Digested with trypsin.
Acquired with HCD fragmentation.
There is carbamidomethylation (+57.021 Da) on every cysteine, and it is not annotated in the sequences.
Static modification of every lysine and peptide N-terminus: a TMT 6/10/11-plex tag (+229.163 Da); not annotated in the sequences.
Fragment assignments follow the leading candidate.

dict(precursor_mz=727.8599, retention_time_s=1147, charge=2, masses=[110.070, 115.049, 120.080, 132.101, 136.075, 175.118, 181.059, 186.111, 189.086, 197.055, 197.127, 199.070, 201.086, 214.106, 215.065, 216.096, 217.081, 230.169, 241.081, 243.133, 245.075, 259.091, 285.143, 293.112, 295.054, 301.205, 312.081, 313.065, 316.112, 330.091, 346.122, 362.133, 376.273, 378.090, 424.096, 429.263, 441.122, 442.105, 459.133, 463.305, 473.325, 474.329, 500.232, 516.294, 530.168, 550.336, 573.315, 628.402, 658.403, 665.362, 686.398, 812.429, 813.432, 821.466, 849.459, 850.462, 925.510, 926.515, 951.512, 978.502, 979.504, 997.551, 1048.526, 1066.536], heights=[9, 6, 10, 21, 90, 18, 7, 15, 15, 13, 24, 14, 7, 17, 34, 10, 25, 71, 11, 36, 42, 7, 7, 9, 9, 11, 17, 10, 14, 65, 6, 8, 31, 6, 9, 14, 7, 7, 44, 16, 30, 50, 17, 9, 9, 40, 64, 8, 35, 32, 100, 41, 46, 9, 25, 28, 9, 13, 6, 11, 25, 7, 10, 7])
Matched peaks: 132.101 -> y1, 301.205 -> b1, 429.263 -> b2, 516.294 -> b3, 573.315 -> b4, 686.398 -> b5, 849.459 -> b6, 978.502 -> b7, 243.133 -> y2-H2O, 658.403 -> a5, 821.466 -> a6, 346.122 -> int ESE, 136.075 -> immonium Y, 230.169 -> cleaved tag
Putative IDs:
1) AQSGLYESEEL 99%
Modified residues: only the fixed ones
Elemental formula: C60[13C]4H100N13[15N]O24
Monoisotopic mass: 1453.7139 Da
Precursor mass error: -6.0 ppm
Backbone bonds with an ion: 8 of 10
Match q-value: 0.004
Neutral mass: 1453.705 Da
Specificity: one end was not made by the enzyme